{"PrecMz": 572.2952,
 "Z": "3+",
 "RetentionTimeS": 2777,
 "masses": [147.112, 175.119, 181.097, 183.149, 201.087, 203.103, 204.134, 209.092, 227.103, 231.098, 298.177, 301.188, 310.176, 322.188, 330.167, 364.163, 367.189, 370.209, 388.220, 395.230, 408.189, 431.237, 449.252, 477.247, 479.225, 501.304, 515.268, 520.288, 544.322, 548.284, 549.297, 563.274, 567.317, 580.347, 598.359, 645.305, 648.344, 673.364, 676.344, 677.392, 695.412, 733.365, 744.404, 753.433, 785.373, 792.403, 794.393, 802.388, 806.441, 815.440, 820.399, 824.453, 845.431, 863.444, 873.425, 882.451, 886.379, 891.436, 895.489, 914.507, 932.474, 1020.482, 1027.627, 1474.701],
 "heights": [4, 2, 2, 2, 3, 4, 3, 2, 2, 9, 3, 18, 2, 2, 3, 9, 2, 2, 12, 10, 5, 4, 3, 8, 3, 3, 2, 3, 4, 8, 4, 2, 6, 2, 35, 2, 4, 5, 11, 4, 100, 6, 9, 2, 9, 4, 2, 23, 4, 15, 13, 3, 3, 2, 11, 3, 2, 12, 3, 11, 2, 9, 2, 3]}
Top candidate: PEHLAQGSAEPPLSPGK - very high, 99%
Calculated monoisotopic mass: 1713.8686 Da | Precursor error: -2.8 ppm | Explained intensity: 73% | Cleavages seen: 15 of 16 | Observed mass: 1713.864 Da | Residues the ladder does not order: P1-E2
Peaks accounted for: y1 147.112 | y2 204.134 | y3 301.188 | y4 388.220 | y5 501.304 | y6 598.359 | y7 695.412 | y8 824.453 | y9 895.489 | b2 227.103 | b3 364.163 | b4 477.247 | b5 548.284 | b6 676.344 | b7 733.365 | b7++ 367.189 | b8 820.399 | b9 891.436 | b10 1020.482 | y4-H2O 370.209 | y6-H2O 580.347 | y8-H2O 806.441 | b2-H2O 209.092 | b8-H2O 802.388 | b9-H2O 873.425 | a4 449.252 | a5 520.288 | a6 648.344 | a8 792.403 | a9 863.444 | int(AE) 201.087 | int(PLS) 298.177 | int(HLA) 322.188 | int(PPLS) 395.230

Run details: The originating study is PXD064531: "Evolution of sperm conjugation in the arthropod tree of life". The sample: organism: Cuerna striata; material: spermatostyles (pooled from several males); extract: SDS-PAGE gel slice, in-gel tryptic digest; fraction: gel slice 3. Digestion: trypsin. Spectrometer: Orbitrap Fusion Lumos.